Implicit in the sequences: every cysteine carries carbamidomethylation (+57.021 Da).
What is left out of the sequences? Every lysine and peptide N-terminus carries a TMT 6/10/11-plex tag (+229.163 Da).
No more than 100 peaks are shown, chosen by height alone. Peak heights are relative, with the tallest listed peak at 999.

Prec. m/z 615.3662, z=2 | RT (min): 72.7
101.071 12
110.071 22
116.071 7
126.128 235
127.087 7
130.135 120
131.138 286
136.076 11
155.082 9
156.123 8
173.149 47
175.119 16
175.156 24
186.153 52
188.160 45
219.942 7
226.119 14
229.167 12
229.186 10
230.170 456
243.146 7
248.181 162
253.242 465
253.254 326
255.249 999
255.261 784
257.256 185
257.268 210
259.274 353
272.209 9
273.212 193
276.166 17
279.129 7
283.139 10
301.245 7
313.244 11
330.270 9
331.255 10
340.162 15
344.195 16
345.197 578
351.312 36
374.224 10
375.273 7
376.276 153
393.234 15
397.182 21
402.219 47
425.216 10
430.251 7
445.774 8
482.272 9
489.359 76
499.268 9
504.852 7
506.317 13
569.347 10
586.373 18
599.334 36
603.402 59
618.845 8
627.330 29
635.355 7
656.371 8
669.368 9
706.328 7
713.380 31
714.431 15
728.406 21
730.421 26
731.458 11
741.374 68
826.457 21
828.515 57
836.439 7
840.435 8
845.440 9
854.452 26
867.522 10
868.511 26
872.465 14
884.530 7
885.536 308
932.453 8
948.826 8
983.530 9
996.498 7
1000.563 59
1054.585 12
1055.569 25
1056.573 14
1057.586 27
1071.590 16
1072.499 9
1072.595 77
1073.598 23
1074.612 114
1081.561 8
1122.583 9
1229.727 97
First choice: N[+0.9840]GPQNLK
How sure: almost certain
Chemical formula: C48[13C]8H94N12[15N]2O16
Calculated monoisotopic mass: 1228.7181 Da
Intensity explained: 37%
Cleavages seen: 6 of 6
Order taken from the database: none
Peak labels:
376.276 y1
489.359 y2
603.402 y3
731.458 y4
828.515 y5
885.536 y6
345.197 b1
402.219 b2
499.268 b3
627.330 b4
741.374 b5
854.452 b6
586.373 y3-NH3
714.431 y4-NH3
868.511 y6-NH3
836.439 b6-H2O
374.224 a2
599.334 a4
713.380 a5
826.457 a6
1229.727 parent
283.139 internal GPQ
340.162 internal PQN
397.182 internal GPQN
101.071 imm(Q)
230.170 whole tag
126.128 tag reporter
130.135 tag reporter
131.138 tag reporter

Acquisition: Sample from Mytilus galloprovincialis. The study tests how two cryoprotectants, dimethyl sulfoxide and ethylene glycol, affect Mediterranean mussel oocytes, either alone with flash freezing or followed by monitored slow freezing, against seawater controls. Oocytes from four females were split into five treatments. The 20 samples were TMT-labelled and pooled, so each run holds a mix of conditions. Recorded for this sample: material: oocytes; multiplexed conditions: seawater control, DMSO 1.5 M, ethylene glycol 1.5 M, each cryoprotectant with flash freezing or monitored slow freezing; fraction: 4. Cleaved with trypsin. Run on LTQ Orbitrap Elite.